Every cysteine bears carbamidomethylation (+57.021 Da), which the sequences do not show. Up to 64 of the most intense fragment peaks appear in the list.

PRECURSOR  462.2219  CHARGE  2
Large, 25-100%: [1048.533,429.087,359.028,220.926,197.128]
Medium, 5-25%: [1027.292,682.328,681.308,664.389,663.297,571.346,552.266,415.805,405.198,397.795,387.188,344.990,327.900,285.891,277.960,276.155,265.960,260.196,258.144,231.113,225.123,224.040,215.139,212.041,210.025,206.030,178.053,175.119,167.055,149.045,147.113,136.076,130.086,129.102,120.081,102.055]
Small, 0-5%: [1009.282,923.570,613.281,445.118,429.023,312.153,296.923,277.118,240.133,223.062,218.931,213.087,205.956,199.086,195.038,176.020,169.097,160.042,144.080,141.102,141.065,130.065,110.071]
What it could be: {"ELEFEEK": 0.99}
PTMs: none; Molecular formula: C41H62N8O16; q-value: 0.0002; Observed mass: 922.429 Da
Peak annotations: 147.113 is y1, 276.155 is y2, 405.198 is y3, 552.266 is y4, 681.308 is y5, 129.102 is y1-H2O, 130.086 is y1-NH3, 258.144 is y2-H2O, 387.188 is y3-H2O, 663.297 is y5-H2O, 225.123 is b2-H2O, 102.055 is a1, 215.139 is a2, 120.081 is F immonium

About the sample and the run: Enzymatic digestion was performed using trypsin. These are deconvoluted peaks, so an ion of higher charge, the precursor included, can appear at its 1+ m/z.